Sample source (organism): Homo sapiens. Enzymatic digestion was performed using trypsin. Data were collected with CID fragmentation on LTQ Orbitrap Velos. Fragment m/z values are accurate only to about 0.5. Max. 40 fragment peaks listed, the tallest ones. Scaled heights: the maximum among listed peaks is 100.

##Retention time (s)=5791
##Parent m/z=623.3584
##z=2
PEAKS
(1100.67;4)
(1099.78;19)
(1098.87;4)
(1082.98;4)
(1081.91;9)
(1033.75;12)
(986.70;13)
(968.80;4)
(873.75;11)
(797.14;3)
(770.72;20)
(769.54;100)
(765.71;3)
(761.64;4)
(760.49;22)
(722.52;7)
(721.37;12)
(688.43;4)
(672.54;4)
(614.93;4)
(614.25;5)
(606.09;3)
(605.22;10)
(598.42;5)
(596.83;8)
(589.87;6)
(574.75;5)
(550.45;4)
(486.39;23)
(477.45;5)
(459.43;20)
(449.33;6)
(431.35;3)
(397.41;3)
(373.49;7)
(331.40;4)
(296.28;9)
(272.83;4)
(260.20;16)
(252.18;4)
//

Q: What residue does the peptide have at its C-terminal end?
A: Glutamine [Q].

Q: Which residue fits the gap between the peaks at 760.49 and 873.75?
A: Observed 113.26, residue mass 113.08, matched to leucine or isoleucine (L/I).

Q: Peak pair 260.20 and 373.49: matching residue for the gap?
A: The step is 113.29; leucine or isoleucine (L/I) has residue mass 113.08 and matches it.

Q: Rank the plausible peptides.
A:
* IVTYPGELLLQ (prob. 99%)

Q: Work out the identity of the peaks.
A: 260.20 -> y2, 296.28 -> b3-H2O, 373.49 -> y3, 449.33 -> a4, 459.43 -> b4-H2O, 477.45 -> b4, 486.39 -> y4, 598.42 -> y5-NH3, 672.54 -> y6, 760.49 -> b7, 761.64 -> b7 13C, 769.54 -> y7, 770.72 -> y7 13C, 873.75 -> b8, 968.80 -> b9-H2O, 986.70 -> b9, 1033.75 -> y9, 1081.91 -> b10-H2O, 1082.98 -> b10-H2O 13C, 1099.78 -> b10, 1100.67 -> b10 13C

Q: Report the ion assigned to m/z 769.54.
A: Identity of m/z 769.54: y7 - the last 7 residues (PGELLLQ), charge 1+.